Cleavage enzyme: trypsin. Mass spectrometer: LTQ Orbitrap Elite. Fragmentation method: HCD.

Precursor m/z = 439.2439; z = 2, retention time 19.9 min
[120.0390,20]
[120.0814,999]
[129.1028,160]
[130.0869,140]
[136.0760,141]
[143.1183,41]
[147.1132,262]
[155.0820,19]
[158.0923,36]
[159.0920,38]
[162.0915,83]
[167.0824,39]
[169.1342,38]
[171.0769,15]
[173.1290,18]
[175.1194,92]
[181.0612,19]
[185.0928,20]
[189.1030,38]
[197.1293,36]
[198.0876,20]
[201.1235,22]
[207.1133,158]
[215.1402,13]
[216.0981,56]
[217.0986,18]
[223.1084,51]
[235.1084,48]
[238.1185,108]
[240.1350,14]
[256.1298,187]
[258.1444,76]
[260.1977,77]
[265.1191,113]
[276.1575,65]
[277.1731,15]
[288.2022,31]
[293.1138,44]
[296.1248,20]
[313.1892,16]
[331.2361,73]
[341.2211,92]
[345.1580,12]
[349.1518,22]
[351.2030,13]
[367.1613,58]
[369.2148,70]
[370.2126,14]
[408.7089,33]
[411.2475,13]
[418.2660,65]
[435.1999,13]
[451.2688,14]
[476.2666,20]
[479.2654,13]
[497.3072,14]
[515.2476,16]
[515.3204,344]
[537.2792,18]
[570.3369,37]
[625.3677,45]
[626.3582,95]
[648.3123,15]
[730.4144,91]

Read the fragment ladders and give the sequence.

Given a precursor m/z of 439.2439 and a charge of 2+, the neutral mass equals 876.473 Da.

y-ion series, C-terminus onward, starting at 19.018 (water plus a proton):
y1 147.1132: +128.0954 = K
y2 260.1977: +113.0845 = L/I
y3 331.2361: +71.0384 = A
y4 418.2660: +87.0299 = S
y5 515.3204: +97.0544 = P
y7 730.4144: +215.0940 = possibly N + T, or Q + S
Intact peptide (MH+) less the final y ion: 147.07 = F

Together the steps give F<215.0940>PSALK, with each open stretch written as its mass. L is written for L/I.

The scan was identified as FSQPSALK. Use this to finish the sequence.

- SQ: calculated 215.091, observed 215.0940
Peptide mass: 876.471 Da (calculated).

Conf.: secure, 99%
Annotated peaks:
147.1132: y1
260.1977: y2
331.2361: y3
418.2660: y4
515.3204: y5
730.4144: y7
235.1084: b2
129.1028: y1-H2O
130.0869: y1-NH3
201.1235: y4-NH3++
497.3072: y5-H2O
625.3677: y6-H2O
626.3582: y6-NH3
313.1892: y6-H2O++
217.0986: b2-H2O
345.1580: b3-H2O
207.1133: a2
167.0824: int. PS-H2O
185.0928: int. PS
198.0876: int. SQ-H2O
216.0981: int. SQ
238.1185: int. PSA-H2O
256.1298: int. PSA
369.2148: int. PSAL
120.0814: Imm-F